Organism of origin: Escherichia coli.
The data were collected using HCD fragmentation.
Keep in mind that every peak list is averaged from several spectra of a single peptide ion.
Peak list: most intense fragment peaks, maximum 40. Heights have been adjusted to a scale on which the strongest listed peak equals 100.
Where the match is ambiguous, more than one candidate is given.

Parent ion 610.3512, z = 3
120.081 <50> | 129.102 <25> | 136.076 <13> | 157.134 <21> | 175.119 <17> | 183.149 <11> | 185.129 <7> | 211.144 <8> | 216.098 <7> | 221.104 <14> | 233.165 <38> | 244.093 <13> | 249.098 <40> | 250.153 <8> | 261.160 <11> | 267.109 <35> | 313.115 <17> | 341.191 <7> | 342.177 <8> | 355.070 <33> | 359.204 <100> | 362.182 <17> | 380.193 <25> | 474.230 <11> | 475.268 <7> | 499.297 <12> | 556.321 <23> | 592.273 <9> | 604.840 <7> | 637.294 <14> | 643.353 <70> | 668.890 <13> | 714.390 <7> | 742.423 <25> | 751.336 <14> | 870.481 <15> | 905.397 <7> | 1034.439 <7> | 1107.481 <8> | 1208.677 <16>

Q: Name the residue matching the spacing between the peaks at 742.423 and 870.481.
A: The gap equals 128.058 and corresponds to glutamine (Q), which has a residue mass of 128.059.

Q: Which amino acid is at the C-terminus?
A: That is arginine (R).

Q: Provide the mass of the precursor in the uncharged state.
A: (m/z − 1.00728) × 3 = 1828.032 Da.

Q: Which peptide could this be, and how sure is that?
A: EHLLKPLQQVSGPLGGR (99%)

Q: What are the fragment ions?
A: y1 at 175.119; internal PL-CO at 183.149; internal PL at 211.144; b2-H2O at 249.098; y5++ at 250.153; b2 at 267.109; b3-H2O at 362.182; b3 at 380.193; b4-H2O at 475.268; y5 at 499.297; y6 at 556.321; y12++ at 604.840; y7 at 643.353; y13++ at 668.890; y8 at 742.423; y9 at 870.481; y12 at 1208.677

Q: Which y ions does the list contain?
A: y1, y5, y6, y7, y8, y9, y12 and y13.